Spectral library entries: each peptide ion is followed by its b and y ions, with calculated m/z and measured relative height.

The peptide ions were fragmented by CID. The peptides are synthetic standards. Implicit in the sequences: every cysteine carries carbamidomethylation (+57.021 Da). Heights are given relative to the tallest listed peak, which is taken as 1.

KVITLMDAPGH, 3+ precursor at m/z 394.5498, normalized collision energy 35
156.077 <0.130> [y1], 191.098 <0.040> [y4²⁺], 213.098 <0.020> [y2], 228.171 <0.020> [b2], 248.611 <0.160> [y5²⁺]
278.197 <0.020> [b5²⁺], 310.151 <0.370> [y3], 314.131 <0.610> [y6²⁺], 341.255 <0.100> [b3], 343.717 <0.280> [b6²⁺]
370.673 <0.160> [y7²⁺], 381.188 <0.180> [y4], 401.231 <0.080> [b7²⁺], 421.197 <0.050> [y8²⁺], 436.749 <0.310> [b8²⁺]
442.302 <0.080> [b4], 477.739 <0.070> [y9²⁺], 485.276 <0.010> [b9²⁺], 496.215 <0.880> [y5], 513.786 <0.040> [b10²⁺]
527.273 <0.030> [y10²⁺], 555.386 <1.000> [b5], 627.255 <0.340> [y6], 686.427 <0.110> [b6], 740.340 <0.030> [y7]
801.454 <0.050> [b7], 872.491 <0.010> [b8]

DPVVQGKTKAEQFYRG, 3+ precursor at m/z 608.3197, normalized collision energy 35
312.155 <0.206> [b3], 395.204 <0.029> [y3], 411.224 <0.088> [b4], 499.756 <0.029> [y8²⁺], 512.793 <0.029> [b10²⁺]
539.282 <0.059> [b5], 542.272 <0.118> [y4], 550.280 <0.147> [y9²⁺], 577.314 <0.118> [b11²⁺], 596.304 <0.088> [b6]
642.838 <0.412> [y11²⁺], 670.331 <0.118> [y5], 706.868 <0.500> [y12²⁺], 756.402 <1.000> [y13²⁺], 799.373 <0.088> [y6]
805.936 <0.235> [y14²⁺], 870.410 <0.118> [y7]

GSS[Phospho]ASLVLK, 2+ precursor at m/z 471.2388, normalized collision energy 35
145.061 <0.170> [b2], 147.113 <0.190> [y1], 260.197 <0.650> [y2], 280.194 <0.020> [y5²⁺], 312.059 <0.210> [b3]
315.713 <0.040> [y6²⁺], 359.265 <0.400> [y3], 383.096 <0.040> [b4], 399.212 <0.180> [y7²⁺], 442.728 <0.880> [y8²⁺]
559.381 <1.000> [y5], 583.212 <0.130> [b6], 630.419 <0.600> [y6], 682.281 <0.160> [b7], 795.365 <0.210> [b8]
797.417 <0.610> [y7]

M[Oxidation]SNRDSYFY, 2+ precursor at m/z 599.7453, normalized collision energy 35
182.081 <0.090> [y1], 329.150 <0.430> [y2], 435.674 <0.130> [b7²⁺], 482.712 <0.010> [y7²⁺], 492.213 <0.170> [y3]
505.219 <0.030> [b4], 509.208 <1.000> [b8²⁺], 579.245 <0.010> [y4], 620.246 <0.040> [b5], 707.278 <0.090> [b6]
870.341 <0.920> [b7], 964.416 <0.010> [y7], 1017.409 <0.470> [b8]

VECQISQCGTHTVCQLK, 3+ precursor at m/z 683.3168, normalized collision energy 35
229.118 <0.051> [b2], 389.149 <0.071> [b3], 443.234 <0.010> [y7²⁺], 517.208 <0.061> [b4], 522.269 <0.051> [y9²⁺]
548.286 <0.020> [y4], 602.284 <0.174> [y10²⁺], 630.292 <0.163> [b5], 647.354 <0.051> [y5], 650.774 <0.082> [b11²⁺]
666.313 <0.143> [y11²⁺], 701.298 <0.051> [b12²⁺], 709.829 <0.480> [y12²⁺], 717.324 <0.020> [b6], 748.402 <0.020> [y6]
750.832 <0.010> [b13²⁺], 766.371 <0.388> [y13²⁺], 830.847 <0.327> [b14²⁺], 845.382 <0.031> [b7], 885.461 <0.010> [y7]
894.877 <0.020> [b15²⁺], 910.416 <1.000> [y15²⁺], 974.937 <0.082> [y16²⁺], 1005.413 <0.020> [b8]

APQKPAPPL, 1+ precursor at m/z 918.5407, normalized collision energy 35
297.156 <0.040> [b3], 326.207 <0.370> [y3], 397.245 <0.020> [y4], 425.251 <0.270> [b4], 494.297 <0.190> [y5]
522.303 <0.150> [b5], 593.341 <1.000> [b6], 622.392 <0.380> [y6], 690.393 <0.110> [b7], 750.451 <0.110> [y7]
787.446 <0.040> [b8], 847.504 <0.070> [y8]

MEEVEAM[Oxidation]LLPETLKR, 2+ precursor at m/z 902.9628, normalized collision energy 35
261.090 <0.010> [b2], 303.214 <0.010> [y2], 390.133 <0.073> [b3], 416.298 <0.021> [y3], 489.201 <0.042> [b4]
517.346 <0.062> [y4], 558.826 <0.031> [y9²⁺], 594.344 <0.021> [y10²⁺], 618.244 <0.031> [b5], 646.388 <0.021> [y5]
658.866 <0.042> [y11²⁺], 689.281 <0.062> [b6], 708.400 <0.073> [y12²⁺], 743.441 <1.000> [y6], 772.921 <0.104> [y13²⁺]
815.907 <0.031> [b14²⁺], 836.316 <0.062> [b7], 837.443 <0.052> [y14²⁺], 856.525 <0.260> [y7], 949.401 <0.083> [b8]
969.609 <0.146> [y8], 1062.485 <0.125> [b9], 1116.645 <0.115> [y9], 1187.682 <0.146> [y10], 1288.580 <0.021> [b11]
1316.724 <0.104> [y11], 1389.628 <0.021> [b12], 1415.793 <0.021> [y12], 1630.807 <0.021> [b14]

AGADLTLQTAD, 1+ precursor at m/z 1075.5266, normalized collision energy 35
434.188 <0.029> [y4], 529.262 <0.044> [b6], 547.272 <0.118> [y5], 642.346 <0.221> [b7], 648.320 <0.044> [y6]
761.404 <0.029> [y7], 770.404 <0.706> [b8], 871.452 <0.603> [b9], 876.431 <0.044> [y8], 942.489 <1.000> [b10]
947.468 <0.015> [y9], 1004.490 <0.029> [y10]

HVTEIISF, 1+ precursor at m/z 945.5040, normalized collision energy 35
338.182 <0.010> [b3], 366.202 <0.010> [y3], 467.225 <0.130> [b4], 580.309 <0.600> [b5], 693.393 <1.000> [b6]
709.377 <0.050> [y6], 780.425 <0.600> [b7]

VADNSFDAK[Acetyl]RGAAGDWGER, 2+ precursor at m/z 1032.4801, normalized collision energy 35
361.183 <0.030> [y3], 547.262 <1.000> [y4], 573.781 <0.010> [b10²⁺], 602.291 <0.020> [b11²⁺], 622.810 <0.030> [y11²⁺]
634.283 <0.060> [b6], 637.810 <0.020> [b12²⁺], 658.329 <0.540> [y12²⁺], 662.289 <0.020> [y5], 673.328 <0.020> [b13²⁺]
701.839 <0.030> [b14²⁺], 715.842 <0.050> [y13²⁺], 719.311 <0.030> [y6], 749.310 <0.040> [b7], 789.376 <0.040> [y14²⁺]
790.348 <0.070> [y7], 820.347 <0.010> [b8], 832.892 <0.090> [y15²⁺], 861.385 <0.080> [y8], 880.903 <0.070> [b17²⁺]
889.914 <0.920> [y16²⁺], 918.406 <0.170> [y9], 945.424 <0.020> [b18²⁺], 947.427 <0.070> [y17²⁺], 982.946 <0.040> [y18²⁺]
990.453 <0.040> [b9], 1074.508 <0.030> [y10], 1146.554 <0.060> [b10], 1203.575 <0.030> [b11], 1274.612 <0.040> [b12]
1315.650 <0.090> [y12], 1345.650 <0.030> [b13], 1402.671 <0.020> [b14], 1430.677 <0.040> [y13], 1517.698 <0.950> [b15]
1889.841 <0.040> [b18]